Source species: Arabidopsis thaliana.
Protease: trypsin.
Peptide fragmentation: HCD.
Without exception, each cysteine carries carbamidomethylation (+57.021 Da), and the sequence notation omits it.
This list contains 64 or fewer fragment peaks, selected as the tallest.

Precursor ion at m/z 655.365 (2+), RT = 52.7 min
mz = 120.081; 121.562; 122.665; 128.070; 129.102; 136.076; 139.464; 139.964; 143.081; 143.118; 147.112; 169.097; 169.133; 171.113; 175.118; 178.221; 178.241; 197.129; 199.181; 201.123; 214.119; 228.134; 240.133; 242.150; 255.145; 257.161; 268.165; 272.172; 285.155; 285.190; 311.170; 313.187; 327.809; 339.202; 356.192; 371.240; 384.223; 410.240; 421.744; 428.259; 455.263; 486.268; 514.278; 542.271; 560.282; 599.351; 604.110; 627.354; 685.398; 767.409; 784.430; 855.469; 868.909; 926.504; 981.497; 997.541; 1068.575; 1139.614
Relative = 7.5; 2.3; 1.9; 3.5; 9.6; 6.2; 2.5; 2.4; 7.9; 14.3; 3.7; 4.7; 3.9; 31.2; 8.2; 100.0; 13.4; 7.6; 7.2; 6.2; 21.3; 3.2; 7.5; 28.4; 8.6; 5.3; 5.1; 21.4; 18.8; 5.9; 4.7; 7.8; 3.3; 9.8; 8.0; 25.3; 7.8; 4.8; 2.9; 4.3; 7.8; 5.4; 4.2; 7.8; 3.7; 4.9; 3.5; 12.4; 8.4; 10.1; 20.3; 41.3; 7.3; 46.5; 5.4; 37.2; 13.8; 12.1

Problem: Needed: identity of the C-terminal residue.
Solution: R, that is, arginine.

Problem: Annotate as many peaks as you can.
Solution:
175.12 → y1
272.17 → y2
371.24 → y3
486.27 → y4
599.35 → y5
784.43 → y7
855.47 → y8
926.50 → y9
997.54 → y10
1068.58 → y11
1139.61 → y12
171.11 → b2
242.15 → b3
313.19 → b4
384.22 → b5
455.26 → b6
255.15 → y2-NH3
767.41 → y7-NH3
143.12 → a2
285.19 → a4
143.08 → internal AA
169.13 → internal VP-CO
197.13 → internal VP
214.12 → internal AAA
285.16 → internal AAAA

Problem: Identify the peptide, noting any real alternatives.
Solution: VAAAAAAQGLDVPR 0.99

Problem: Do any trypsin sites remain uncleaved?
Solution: Zero missed sites.

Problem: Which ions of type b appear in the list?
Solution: b2, b3, b4, b5 and b6.